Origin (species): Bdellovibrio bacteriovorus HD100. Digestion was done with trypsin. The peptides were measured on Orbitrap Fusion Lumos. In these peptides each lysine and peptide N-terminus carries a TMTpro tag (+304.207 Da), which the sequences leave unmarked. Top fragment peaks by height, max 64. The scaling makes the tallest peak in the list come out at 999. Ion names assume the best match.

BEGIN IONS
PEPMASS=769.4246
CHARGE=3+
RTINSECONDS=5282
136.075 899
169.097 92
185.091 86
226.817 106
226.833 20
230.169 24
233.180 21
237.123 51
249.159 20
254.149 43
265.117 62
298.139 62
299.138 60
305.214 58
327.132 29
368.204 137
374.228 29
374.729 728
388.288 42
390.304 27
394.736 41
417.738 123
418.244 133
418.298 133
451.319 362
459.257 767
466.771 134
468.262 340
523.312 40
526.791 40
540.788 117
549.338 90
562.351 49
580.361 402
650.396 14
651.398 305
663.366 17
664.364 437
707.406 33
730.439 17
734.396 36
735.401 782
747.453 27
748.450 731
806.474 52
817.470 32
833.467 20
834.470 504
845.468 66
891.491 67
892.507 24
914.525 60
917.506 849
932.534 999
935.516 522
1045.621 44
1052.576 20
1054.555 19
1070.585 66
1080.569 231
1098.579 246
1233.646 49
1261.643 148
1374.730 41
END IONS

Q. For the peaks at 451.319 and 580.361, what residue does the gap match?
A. gap=129.042; residue=glutamate (E); residue mass=129.043

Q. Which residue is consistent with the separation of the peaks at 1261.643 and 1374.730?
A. The residue mass of leucine or isoleucine (L/I) is 113.084, which matches the gap of 113.087.

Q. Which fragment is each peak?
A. 451.319 = y1; 580.361 = y2; 651.398 = y3; 748.450 = y4; 374.729 = y4(2+); 418.244 = y5(2+); 932.534 = y6; 466.771 = y6(2+); 1045.621 = y7; 523.312 = y7(2+); 418.298 = b1; 549.338 = b2; 664.364 = b3; 735.401 = b4; 834.470 = b5; 935.516 = b6; 1098.579 = b7; 1261.643 = b8; 1374.730 = b9; 562.351 = y2-H2O; 730.439 = y4-H2O; 817.470 = y5-H2O; 914.525 = y6-H2O; 917.506 = b6-H2O; 1080.569 = b7-H2O; 390.304 = a1; 707.406 = a4; 806.474 = a5; 1070.585 = a7; 1233.646 = a8; 169.097 = int(PA); 185.091 = int(PS); 237.123 = int(TY-CO); 265.117 = int(TY); 298.139 = int(PAE); 299.138 = int(YY-CO); 327.132 = int(YY); 136.075 = immonium Y; 305.214 = cleaved tag

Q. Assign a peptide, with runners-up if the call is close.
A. LMDAVTYYLPSPAEK
ID confidence: 0.99
Could also be: none in contention

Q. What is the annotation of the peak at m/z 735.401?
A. The ion b4 accounts for m/z 735.401: the first 4 residues (LMDA), charge 1+.

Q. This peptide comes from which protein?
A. Elongation factor G 2 (fusA2, Q6MP77), residues 273 to 287.